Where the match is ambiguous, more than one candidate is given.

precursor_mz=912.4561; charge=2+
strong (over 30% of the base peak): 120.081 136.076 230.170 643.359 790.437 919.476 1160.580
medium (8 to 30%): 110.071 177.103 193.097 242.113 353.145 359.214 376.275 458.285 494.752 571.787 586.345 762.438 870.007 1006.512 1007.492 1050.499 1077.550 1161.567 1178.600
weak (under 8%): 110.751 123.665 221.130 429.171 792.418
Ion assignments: 359.214 [b1+ +(tmt)-E], 458.285 [b2+ +V], 586.345 [b3+ +Q], 790.437 [b5+ +GF], 919.476 [b6+ +E], 1006.512 [b7+ +S], 1077.550 [b8+ +A], 1178.600 [b9+ +T], 1160.580 [b9-H2O+], 1161.567 [b9-NH3+], 762.438 [a5+], 120.081 [Imm-F], 136.076 [Imm-Y], 230.170 [cleaved tag]
Likeliest peptide: (tmt)-EVQGFESATFLGYF (firm, 99%)
Mods: a TMT 6/10/11-plex tag on the N-terminus
Elemental formula: C84[13C]4H123N16[15N]O25
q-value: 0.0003
Precursor neutral mass: 1822.898 Da
Termini: one end was not made by the enzyme
Order not shown by the fragments: G4-F5, F10-F14

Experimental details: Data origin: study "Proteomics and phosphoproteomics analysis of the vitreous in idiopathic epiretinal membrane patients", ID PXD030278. The biological material was derived from Homo sapiens. Sample conditions: material: vitreous humor. Protease used: trypsin. Instrument and fragmentation method: Orbitrap Exploris 480, HCD.